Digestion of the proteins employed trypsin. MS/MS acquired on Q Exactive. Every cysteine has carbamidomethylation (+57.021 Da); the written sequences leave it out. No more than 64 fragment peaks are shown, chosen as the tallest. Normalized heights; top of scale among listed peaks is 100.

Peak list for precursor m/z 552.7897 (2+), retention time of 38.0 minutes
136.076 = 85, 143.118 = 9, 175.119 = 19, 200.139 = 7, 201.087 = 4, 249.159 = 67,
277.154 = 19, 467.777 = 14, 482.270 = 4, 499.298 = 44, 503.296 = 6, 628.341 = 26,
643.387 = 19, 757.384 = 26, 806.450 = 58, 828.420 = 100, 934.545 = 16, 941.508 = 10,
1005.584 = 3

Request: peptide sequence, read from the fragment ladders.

Precursor: m/z 552.7897; charge: 2+; neutral mass: 1103.565 Da.

y-ion ladder, read starting at the C-terminus, from H2O plus a proton (19.018):
y1 175.119: +156.101 = R
y(n) 499.298: +324.179 = an unresolved gap
y(n) 628.341: +129.043 = E
y(n) 757.384: +129.043 = E
y(n) 828.420: +71.036 = A
y(n) 941.508: +113.088 = L/I
Gap between the last y ion and the whole peptide (MH+): 163.06 = Y

What the steps support is YLAEE[gap 324.179]R; they leave the rest open. L = Leu or Ile.

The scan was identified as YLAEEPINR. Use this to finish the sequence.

Gap 324.179 -> PIN (324.180)
Its calculated mass is 1103.561 Da, and the precursor gives 1103.565.

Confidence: 99%
Annotated peaks: y1 175.119; y4 499.298; y5 628.341; y6 757.384; y7 828.420; y8 941.508; b2 277.154; y4-17 482.270; a2 249.159; AE internal 201.087; imm. Y 136.076